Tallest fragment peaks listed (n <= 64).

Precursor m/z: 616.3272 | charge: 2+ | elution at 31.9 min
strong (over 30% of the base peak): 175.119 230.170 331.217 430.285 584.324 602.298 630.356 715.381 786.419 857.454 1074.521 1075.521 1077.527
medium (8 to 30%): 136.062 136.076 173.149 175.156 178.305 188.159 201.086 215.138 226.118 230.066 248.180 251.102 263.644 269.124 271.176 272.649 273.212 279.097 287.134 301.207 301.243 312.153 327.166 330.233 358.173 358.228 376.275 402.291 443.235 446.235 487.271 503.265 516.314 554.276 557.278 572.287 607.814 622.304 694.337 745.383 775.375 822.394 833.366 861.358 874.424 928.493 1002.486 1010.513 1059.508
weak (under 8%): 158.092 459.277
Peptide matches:
* (tmt)-QEDLAAAER: secure
Modified residues: a TMT 6/10/11-plex tag on the N-terminus
Calculated monoisotopic mass: 1230.6407 Da
Precursor mass error: -0.7 ppm
Intensity explained: 49%
Bond coverage: 8 of 8
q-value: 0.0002
Protein match: Myosin-11 (Myh11, O08638)
Position in protein: 1693-1701
Species: Mus musculus
Measured neutral mass: 1230.640 Da
Ion assignments:
* 158.092 = y1-NH3+
* 175.119 = y1+
* 201.086 = AE internal
* 230.170 = whole tag
* 287.134 = y2-NH3+
* 330.233 = a1+
* 358.173 = y3-NH3+
* 358.228 = b1+
* 446.235 = y4+
* 459.277 = a2+
* 487.271 = b2+
* 602.298 = b3+
* 607.814 = precursor-NH3++
* 630.356 = y6+
* 715.381 = b4+
* 745.383 = y7+
* 786.419 = b5+
* 857.454 = b6+
* 874.424 = y8+
* 928.493 = b7+

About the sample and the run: The biological material was derived from Mus musculus. Gnotobiotic mice were colonized with a bacterial consortium, a fungal consortium, both, or kept germ-free to study how gut fungi change the host proteome. Jejunal tissue was analysed with TMT 6-plex labelling, with several samples mixed in each run. Sample conditions: material: jejunal tissue. The proteins were cleaved with trypsin. Spectra were acquired by HCD fragmentation; the instrument was Orbitrap Fusion Lumos.